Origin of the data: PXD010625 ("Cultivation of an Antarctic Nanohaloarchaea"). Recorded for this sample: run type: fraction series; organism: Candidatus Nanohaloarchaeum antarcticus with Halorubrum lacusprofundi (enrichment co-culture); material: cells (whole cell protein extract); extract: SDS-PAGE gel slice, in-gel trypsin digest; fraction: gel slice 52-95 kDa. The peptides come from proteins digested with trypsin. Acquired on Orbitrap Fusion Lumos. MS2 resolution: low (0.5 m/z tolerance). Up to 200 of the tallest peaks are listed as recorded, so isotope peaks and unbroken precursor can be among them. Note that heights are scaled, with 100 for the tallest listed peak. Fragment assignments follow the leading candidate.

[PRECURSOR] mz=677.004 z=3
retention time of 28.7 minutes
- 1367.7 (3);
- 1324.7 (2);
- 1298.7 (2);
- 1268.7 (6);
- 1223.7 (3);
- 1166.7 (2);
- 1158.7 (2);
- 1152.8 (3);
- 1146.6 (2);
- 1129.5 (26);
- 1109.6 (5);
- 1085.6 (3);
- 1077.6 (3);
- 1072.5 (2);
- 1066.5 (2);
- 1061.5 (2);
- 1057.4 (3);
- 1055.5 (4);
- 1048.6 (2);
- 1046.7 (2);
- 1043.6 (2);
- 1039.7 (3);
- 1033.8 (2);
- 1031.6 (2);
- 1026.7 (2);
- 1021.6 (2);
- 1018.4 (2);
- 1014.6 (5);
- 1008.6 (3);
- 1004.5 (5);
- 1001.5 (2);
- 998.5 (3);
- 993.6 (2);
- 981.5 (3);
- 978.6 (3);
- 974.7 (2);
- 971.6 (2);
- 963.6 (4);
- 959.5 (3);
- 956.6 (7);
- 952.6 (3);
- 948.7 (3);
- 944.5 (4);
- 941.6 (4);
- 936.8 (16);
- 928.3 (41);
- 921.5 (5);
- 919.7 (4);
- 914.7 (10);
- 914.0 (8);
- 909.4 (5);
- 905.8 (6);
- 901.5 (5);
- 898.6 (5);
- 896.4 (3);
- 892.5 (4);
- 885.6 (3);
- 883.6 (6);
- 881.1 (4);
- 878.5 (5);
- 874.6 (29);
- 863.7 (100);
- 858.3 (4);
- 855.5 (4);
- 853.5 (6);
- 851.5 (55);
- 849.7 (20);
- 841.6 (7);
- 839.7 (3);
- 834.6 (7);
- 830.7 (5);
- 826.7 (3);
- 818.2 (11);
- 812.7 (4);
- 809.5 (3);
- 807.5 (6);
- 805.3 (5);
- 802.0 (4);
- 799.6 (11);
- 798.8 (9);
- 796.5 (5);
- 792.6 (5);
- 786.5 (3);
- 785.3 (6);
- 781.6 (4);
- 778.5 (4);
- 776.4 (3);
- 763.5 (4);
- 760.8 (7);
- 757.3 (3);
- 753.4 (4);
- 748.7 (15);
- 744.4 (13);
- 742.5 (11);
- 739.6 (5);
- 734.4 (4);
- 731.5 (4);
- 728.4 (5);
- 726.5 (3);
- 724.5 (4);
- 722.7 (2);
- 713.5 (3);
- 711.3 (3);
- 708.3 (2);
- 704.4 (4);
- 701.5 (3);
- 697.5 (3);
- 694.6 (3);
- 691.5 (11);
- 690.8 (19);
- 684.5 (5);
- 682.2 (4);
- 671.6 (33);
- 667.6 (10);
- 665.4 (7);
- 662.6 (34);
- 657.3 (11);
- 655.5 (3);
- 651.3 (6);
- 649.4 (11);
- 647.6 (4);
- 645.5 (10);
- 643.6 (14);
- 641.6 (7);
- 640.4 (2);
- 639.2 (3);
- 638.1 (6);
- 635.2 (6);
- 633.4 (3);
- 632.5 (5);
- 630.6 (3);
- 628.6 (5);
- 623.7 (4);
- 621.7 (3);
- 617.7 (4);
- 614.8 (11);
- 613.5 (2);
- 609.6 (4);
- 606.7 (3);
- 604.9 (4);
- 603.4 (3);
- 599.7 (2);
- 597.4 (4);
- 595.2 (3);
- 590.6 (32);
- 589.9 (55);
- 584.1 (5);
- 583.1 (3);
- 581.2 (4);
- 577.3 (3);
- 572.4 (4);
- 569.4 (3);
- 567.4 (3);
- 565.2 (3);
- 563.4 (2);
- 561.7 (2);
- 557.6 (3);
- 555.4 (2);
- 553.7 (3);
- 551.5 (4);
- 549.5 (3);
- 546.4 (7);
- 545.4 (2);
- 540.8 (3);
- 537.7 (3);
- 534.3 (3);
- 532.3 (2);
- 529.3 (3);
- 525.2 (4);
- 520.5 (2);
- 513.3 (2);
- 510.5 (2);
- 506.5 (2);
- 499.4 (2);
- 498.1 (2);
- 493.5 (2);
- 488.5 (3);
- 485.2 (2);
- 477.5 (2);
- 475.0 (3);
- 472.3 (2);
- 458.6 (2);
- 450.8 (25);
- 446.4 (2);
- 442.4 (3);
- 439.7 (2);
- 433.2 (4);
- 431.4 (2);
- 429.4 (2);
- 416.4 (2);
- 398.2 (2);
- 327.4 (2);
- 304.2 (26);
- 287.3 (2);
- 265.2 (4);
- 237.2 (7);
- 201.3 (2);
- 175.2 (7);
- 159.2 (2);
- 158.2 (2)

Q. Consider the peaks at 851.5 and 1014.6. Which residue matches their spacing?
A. The spacing comes out at 163.1. That corresponds to tyrosine (Y), residue mass 163.1.

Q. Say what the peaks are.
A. 175.2 [y1 +R] | 304.2 [y2 +E] | 433.2 [y3 +E] | 546.4 [y4 +L] | 645.5 [y5 +V] | 744.4 [y6 +V] | 450.8 [y7(2+) +R] | 589.9 [y9(2+) +YD] | 690.8 [y11(2+) +SD] | 748.7 [y12(2+) +D] | 265.2 [b2 +TY] | 534.3 [b4 +LR] | 649.4 [b5 +D] | 851.5 [b7 +SD] | 1014.6 [b8 +Y] | 1129.5 [b9 +D] | 742.5 [b12(2+) +RVV] | 798.8 [b13(2+) +L] | 863.7 [b14(2+) +E] | 928.3 [b15(2+) +E] | 643.6 [b10(2+) or y15(3+)]

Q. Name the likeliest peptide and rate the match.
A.
#1 TYLRDSDYDRVVLEER (confidence 0.99)